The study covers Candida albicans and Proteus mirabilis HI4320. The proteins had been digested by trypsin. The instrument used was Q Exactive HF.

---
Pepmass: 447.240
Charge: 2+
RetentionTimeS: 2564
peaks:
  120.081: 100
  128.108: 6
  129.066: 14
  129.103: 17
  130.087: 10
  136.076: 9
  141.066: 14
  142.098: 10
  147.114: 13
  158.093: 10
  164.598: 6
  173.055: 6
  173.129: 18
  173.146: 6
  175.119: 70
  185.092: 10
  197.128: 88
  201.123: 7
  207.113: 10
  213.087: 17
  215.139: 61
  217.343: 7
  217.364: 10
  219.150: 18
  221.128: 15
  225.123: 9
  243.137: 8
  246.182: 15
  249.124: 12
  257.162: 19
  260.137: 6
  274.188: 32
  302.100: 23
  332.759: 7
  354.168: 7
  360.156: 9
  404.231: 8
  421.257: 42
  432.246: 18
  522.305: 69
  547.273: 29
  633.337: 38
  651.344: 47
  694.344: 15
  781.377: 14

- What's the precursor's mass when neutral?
  That works out to 892.465 Da: (m/z − 1.00728) × 2.

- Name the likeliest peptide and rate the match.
  1. ELETFVR | 99%

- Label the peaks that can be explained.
  175.12 -> y(1), 274.19 -> y(2), 421.26 -> y(3), 522.31 -> y(4), 651.34 -> y(5), 243.14 -> b(2), 158.09 -> y(1)-NH3, 257.16 -> y(2)-NH3, 404.23 -> y(3)-NH3, 633.34 -> y(5)-H2O, 225.12 -> b(2)-H2O, 354.17 -> b(3)-H2O, 215.14 -> a(2), 221.13 -> int TF-CO, 249.12 -> int TF, 120.08 -> immonium F

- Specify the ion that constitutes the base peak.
  Assignment for m/z 120.081: immonium F, i.e. the immonium ion of phenylalanine.

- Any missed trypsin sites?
  No, none.